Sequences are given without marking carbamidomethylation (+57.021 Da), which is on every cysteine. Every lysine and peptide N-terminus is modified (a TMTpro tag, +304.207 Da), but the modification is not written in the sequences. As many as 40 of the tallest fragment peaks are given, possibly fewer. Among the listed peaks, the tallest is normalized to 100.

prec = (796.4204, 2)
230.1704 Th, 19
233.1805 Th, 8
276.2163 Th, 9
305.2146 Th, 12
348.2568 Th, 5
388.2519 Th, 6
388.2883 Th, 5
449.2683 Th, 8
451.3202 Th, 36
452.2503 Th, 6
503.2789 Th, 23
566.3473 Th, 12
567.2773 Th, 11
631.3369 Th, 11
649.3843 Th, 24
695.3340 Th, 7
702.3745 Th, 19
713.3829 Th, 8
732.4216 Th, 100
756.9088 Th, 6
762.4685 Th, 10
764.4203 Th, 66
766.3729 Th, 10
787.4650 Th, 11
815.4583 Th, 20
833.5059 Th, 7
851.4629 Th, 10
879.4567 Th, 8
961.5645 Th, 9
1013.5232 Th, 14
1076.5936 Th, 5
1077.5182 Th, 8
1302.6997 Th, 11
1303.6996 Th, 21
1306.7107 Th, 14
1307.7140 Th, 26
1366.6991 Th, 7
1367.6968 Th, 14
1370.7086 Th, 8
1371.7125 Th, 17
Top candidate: M(+15.99)DQAIM(+15.99)DK - 0.99
PTMs: oxidation on M1 and oxidation on M6 | Precursor error: +1.2 ppm | Share of listed intensity explained: 51% | Cleavages seen: 7 of 7 | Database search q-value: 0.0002 | Measured neutral mass: 1590.826 Da | Order taken from the database: none
Peak identities:
- 305.21: cleaved tag
- 451.32: y1
- 452.25: b1
- 503.28: b2-CH4SO
- 566.35: y2
- 567.28: b2
- 631.34: b3-CH4SO
- 649.38: y3-CH4SO
- 695.33: b3
- 702.37: b4-CH4SO
- 713.38: y3
- 762.47: y4-CH4SO
- 764.42: precursor-CH4SO^2
- 766.37: b4
- 815.46: b5-CH4SO
- 833.51: y5-CH4SO
- 851.46: a5
- 879.46: b5
- 961.56: y6-CH4SO
- 1076.59: y7-CH4SO
- 1077.52: b7-CH4SO

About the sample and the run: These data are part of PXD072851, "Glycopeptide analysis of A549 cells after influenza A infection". Conditions of this sample: organism: Homo sapiens; influenza A virus; strain: A549; material: cells; fraction: F14. Protein digestion was performed with trypsin. The experiment used HCD for fragmentation.